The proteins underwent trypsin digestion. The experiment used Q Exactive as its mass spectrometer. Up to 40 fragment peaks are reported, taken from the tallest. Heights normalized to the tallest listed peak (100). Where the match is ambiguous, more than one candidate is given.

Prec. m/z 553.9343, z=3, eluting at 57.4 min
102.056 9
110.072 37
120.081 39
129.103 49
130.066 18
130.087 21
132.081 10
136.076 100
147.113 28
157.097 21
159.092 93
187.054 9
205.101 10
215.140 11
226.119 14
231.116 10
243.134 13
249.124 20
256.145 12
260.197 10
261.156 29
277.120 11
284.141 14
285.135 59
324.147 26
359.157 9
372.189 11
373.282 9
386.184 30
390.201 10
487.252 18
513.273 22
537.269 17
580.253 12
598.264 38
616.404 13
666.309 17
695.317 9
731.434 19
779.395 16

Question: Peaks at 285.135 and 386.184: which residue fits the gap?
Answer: The two peaks differ by 101.049; this matches threonine (T), residue mass 101.048.

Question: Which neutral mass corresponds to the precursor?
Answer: The expression (m/z − 1.00728) × 3 evaluates to 1658.781 Da.

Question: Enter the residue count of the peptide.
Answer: 13 amino acid residues.

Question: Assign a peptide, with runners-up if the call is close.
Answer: {"HFTPDPWLEFENK": 0.99}

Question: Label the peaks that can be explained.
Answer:
147.11  y1
261.16  y2
390.20  y3
537.27  y4
666.31  y5
779.40  y6
285.14  b2
386.18  b3
598.26  b5
695.32  b6
129.10  y1-H2O
130.09  y1-NH3
372.19  y3-H2O
580.25  b5-H2O
215.14  internal LE-CO
231.12  internal FT-H2O
243.13  internal LE
249.12  internal FT
256.15  internal PW-CO
277.12  internal EF
284.14  internal PW
102.06  Imm-E
110.07  Imm-H
120.08  Imm-F
159.09  Imm-W

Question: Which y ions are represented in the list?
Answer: y1, y2, y3, y4, y5 and y6.